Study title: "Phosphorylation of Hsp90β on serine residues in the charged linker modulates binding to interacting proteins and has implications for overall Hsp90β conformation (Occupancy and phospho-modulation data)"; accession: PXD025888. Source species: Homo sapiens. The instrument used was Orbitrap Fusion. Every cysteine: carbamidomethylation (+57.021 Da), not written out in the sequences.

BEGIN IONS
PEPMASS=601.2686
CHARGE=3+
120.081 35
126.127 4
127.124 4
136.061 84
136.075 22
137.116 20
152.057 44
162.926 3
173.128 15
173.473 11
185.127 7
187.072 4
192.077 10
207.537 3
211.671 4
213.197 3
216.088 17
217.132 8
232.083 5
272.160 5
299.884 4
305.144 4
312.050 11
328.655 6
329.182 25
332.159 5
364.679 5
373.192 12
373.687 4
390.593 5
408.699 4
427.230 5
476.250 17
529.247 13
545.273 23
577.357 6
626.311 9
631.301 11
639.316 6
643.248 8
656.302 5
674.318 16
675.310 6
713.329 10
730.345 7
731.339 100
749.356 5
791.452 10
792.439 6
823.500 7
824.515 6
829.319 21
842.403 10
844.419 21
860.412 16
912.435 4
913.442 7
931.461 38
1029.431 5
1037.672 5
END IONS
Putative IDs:
- YK[Label:13C(6)15N(2)]DNPFSLGES[Phospho]FGSR[Label:13C(6)15N(4)] [99%]
Modifications: a heavy SILAC label on K2, phosphorylation on S11 and a heavy SILAC label on R15 | Molecular formula: C64[13C]12H111N14[15N]6O28P | Mass error: +0.0 ppm | Protein: ADP-ribosylation factor GTPase-activating protein 2 (ARFGAP2, Q8N6H7) | Location: 358-372 | Organism: Homo sapiens | Measured neutral mass: 1800.784 Da
Fragment matches: immonium F at 120.081, immonium Y at 136.075, y1 at 185.127, internal GE at 187.072, y2 at 272.160, b5-NH3++ at 305.144, y3 at 329.182, internal PFS at 332.159, y4 at 476.250, b4 at 529.247, y5-H3PO4 at 545.273, b5 at 626.311, internal PFSLGE at 631.301, y5 at 643.248, y6-H3PO4 at 674.318, y6-H3PO4 iso1 at 675.310, y7-H3PO4 at 731.339, y7 at 829.319, b7-H2O at 842.403, y8-H3PO4 at 844.419, b7 at 860.412, y9-H3PO4 at 931.461, y9 at 1029.431